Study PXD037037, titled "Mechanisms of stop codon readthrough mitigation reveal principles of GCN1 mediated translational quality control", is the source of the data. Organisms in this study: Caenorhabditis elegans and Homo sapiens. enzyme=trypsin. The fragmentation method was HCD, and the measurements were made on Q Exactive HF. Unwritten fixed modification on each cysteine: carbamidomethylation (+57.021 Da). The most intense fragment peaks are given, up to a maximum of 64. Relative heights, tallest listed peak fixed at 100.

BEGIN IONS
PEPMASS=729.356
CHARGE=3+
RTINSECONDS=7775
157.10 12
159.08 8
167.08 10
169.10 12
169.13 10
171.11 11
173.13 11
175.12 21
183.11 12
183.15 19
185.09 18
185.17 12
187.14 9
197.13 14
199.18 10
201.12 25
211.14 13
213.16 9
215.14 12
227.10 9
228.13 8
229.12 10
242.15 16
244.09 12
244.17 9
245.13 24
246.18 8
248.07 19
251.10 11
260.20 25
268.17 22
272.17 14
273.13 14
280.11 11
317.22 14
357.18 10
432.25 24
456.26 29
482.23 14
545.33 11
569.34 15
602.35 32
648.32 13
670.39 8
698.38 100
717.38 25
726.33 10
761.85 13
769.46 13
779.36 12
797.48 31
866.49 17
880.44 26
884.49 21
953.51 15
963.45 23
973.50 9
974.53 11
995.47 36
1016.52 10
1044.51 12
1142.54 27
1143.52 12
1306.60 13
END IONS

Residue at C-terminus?
The residue is lysine (K).

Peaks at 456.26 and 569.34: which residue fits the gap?
The distance between the peaks is 113.08, which fits the residue mass of leucine or isoleucine (L/I), 113.08.

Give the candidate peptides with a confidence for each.
IRADIEVSCFDYDGIDAVK
Reliability: 99%

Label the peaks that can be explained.
246.18 -> y2; 317.22 -> y3; 357.18 -> internal-GIDA; 432.25 -> y4; 456.26 -> b4; 545.33 -> y5; 569.34 -> b5; 602.35 -> y6; 670.39 -> a6; 698.38 -> b6; 717.38 -> y7; 726.33 -> b12-H2O^2; 880.44 -> y8; 884.49 -> b8; 995.47 -> y9; 1016.52 -> a9; 1044.51 -> b9; 1142.54 -> y10; 1306.60 -> b11

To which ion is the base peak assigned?
Identity of m/z 698.38: b6 - the first 6 residues (IRADIE), charge 1+.

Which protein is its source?
Eukaryotic translation initiation factor 2 subunit 1 (eif-2alpha, Q9BKU3, Caenorhabditis elegans), residues 187 to 205.